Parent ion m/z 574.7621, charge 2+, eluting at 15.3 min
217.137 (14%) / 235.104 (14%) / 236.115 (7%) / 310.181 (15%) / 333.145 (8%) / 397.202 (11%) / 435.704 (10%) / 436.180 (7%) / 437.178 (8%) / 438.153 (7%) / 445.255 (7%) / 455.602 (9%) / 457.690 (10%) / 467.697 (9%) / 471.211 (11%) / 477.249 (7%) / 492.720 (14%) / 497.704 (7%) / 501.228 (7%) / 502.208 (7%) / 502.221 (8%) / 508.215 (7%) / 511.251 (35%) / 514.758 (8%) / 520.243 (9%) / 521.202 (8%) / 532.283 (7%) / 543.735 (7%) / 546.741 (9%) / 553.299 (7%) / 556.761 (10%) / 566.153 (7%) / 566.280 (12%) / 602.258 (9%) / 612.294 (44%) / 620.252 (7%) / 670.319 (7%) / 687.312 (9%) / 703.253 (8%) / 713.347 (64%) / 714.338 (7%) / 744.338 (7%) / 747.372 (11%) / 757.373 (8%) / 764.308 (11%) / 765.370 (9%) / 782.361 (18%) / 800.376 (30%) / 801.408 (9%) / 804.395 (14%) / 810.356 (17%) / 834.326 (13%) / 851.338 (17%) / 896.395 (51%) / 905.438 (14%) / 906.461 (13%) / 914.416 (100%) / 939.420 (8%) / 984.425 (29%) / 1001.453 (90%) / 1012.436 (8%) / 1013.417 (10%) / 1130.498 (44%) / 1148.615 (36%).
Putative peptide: FSNSTTNSYK
How sure: confident
Molecular formula: C49H73N13O19 | Monoisotopic mass: 1147.5146 Da | Precursor mass error: -4.3 ppm | From protein: Glutamine synthetase (glnA, A0A0H3C9D7) | Species: Caulobacter vibrioides | Termini: one end was not made by the enzyme | Order taken from the database: Y9-K10
Fragment assignments:
* 914.416 = y8+
* 1001.453 = y9+
* 713.347 = y6+
* 896.395 = y8-H2O+
* 612.294 = y5+
* 511.251 = y4+
* 800.376 = y7+
* 984.425 = b9-H2O+
* 782.361 = y7-H2O+
* 310.181 = y2+
* 235.104 = b2+
* 492.720 = y9-NH3++
* 397.202 = y3+
* 501.228 = y9++
* 436.180 = b4+

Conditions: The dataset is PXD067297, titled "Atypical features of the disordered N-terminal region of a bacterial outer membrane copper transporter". The biological source of the sample is Caulobacter vibrioides NA1000. Recorded for this sample: strain: NA1000; medium: PYE. Digestion was done with trypsin. The instrument used was timsTOF Pro.